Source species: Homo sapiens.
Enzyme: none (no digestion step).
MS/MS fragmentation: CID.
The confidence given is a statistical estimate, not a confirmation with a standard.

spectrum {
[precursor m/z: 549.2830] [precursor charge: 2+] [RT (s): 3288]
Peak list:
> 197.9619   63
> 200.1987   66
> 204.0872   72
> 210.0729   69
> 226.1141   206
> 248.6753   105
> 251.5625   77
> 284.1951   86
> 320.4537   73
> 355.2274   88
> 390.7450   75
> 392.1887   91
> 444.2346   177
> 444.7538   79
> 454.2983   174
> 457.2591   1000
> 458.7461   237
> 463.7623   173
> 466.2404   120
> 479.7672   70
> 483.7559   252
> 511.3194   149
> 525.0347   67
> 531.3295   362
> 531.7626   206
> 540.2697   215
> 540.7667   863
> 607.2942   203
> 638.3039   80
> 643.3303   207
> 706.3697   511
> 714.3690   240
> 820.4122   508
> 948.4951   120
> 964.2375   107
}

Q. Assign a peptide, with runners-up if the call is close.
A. {"GRMVYVNKM": "very strong, 99%"}

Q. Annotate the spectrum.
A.
y3 392.19
b4 444.23
b8-17(2+) 466.24
precursor-18(2+) 540.27
precursor-17(2+) 540.77
b5 607.29
b6 706.37
b7 820.41
b8 948.50

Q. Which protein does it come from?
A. DNA mismatch repair protein Mlh3 (MLH3, Q9UHC1), residues 1053 to 1061.

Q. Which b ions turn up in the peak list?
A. b4, b5, b6, b7 and b8.

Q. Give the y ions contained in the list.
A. y3.